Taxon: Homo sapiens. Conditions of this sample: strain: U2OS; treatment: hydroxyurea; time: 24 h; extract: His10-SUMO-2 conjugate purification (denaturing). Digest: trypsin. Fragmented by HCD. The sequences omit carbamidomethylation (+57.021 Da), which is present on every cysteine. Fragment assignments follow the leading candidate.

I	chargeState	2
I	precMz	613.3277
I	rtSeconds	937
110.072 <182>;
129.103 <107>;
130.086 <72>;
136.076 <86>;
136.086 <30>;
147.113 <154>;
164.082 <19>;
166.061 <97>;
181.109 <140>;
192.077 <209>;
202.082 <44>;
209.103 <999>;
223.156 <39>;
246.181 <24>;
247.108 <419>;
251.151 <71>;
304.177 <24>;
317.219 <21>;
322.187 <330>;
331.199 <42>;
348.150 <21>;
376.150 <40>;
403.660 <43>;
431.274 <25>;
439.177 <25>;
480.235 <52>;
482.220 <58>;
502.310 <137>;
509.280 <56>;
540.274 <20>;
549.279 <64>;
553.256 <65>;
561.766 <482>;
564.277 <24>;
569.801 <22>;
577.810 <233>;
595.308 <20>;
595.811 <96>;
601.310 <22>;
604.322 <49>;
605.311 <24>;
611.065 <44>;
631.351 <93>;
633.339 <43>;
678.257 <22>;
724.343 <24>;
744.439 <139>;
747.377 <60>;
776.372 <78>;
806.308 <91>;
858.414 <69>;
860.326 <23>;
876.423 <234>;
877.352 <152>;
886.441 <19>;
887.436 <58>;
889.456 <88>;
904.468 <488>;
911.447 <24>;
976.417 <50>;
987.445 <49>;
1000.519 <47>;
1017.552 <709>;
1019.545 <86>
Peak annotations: {"y(1) +K": 147.11, "y(3) +RQ": 431.27, "y(4) +A": 502.31, "y(5) +E": 631.35, "y(6) +L": 744.44, "y(7) +C": 904.47, "y(8) +L": 1017.55, "y(8)²⁺": 509.28, "y(9)²⁺ +H": 577.81, "b(2) +AH": 209.10, "b(3) +L": 322.19, "b(4) +C": 482.22, "b(5) +L": 595.31, "b(6) +E": 724.34, "b(9)²⁺ +ARQ": 540.27, "y(1)-H2O": 129.10, "y(1)-NH3": 130.09, "y(7)-NH3": 887.44, "y(8)-NH3": 1000.52, "b(3)-H2O": 304.18, "a(2)": 181.11, "precursor-H2O²⁺": 604.32, "int(HL-CO)": 223.16, "int(HL)": 251.15, "H immonium": 110.07}
Proposed sequence: AHLCLEARQK
P(correct): 99%
Intensity explained: 58% | Protein: Lysine-specific demethylase 5C (KDM5C, P41229) | Protein's organism: Homo sapiens | Neutral mass: 1224.641 Da | Order not fixed by the main ion series: R8-Q9